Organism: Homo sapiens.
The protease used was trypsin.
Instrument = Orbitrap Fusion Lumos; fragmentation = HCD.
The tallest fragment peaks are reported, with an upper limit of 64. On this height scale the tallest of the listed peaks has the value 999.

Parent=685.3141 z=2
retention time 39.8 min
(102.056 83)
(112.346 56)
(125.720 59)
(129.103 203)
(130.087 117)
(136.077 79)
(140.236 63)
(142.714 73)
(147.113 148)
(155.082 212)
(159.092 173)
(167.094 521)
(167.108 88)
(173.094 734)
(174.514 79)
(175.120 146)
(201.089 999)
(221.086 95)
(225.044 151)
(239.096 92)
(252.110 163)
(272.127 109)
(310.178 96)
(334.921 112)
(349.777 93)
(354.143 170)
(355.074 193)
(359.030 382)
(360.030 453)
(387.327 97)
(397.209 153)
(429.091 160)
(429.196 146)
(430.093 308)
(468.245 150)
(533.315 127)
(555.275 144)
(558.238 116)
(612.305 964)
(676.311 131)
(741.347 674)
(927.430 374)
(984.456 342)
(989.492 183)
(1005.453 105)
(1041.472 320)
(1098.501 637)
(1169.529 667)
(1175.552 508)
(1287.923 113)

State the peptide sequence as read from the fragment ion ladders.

Precursor m/z 685.3141 at 2+ works out to 1368.614 Da neutral mass.

The y-ion series, read from the C-terminus, with a start of 19.018 (water plus a proton):
y1 147.113: +128.095 = K
y2 310.178: +163.065 = Y
y3 397.209: +87.031 = S
y4 468.245: +71.036 = A
y5 555.275: +87.030 = S
y6 612.305: +57.030 = G
y7 741.347: +129.042 = E
y8 927.430: +186.083 = W
y9 984.456: +57.026 = G
y10 1041.472: +57.016 = G
y11 1098.501: +57.029 = G
y12 1169.529: +71.028 = A
Whole peptide (MH+) minus the last y ion: 200.09 = a gap that fits A + E (order open)

In the b series, reading runs from the N-terminus and begins at a proton (1.007):
b2 201.089: +200.082 = a gap that fits A + E (order open)
b3 272.127: +71.038 = A

Sequence with mass gaps: <gap 200.082>AGGGWEGSASYK.

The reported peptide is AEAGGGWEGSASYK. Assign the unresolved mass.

200.082 = AE (calculated 200.080)
Total: 1368.595 Da calculated, 1368.614 Da from the precursor.

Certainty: 0.99
Interpreted peaks: y1 (147.113) | y2 (310.178) | y3 (397.209) | y4 (468.245) | y5 (555.275) | y6 (612.305) | y7 (741.347) | y8 (927.430) | y9 (984.456) | y10 (1041.472) | y11 (1098.501) | y12 (1169.529) | b2 (201.089) | b3 (272.127) | y1-18 (129.103) | y1-17 (130.087) | a2 (173.094) | parent-18^2 (676.311) | Imm-E (102.056) | Imm-Y (136.077) | Imm-W (159.092)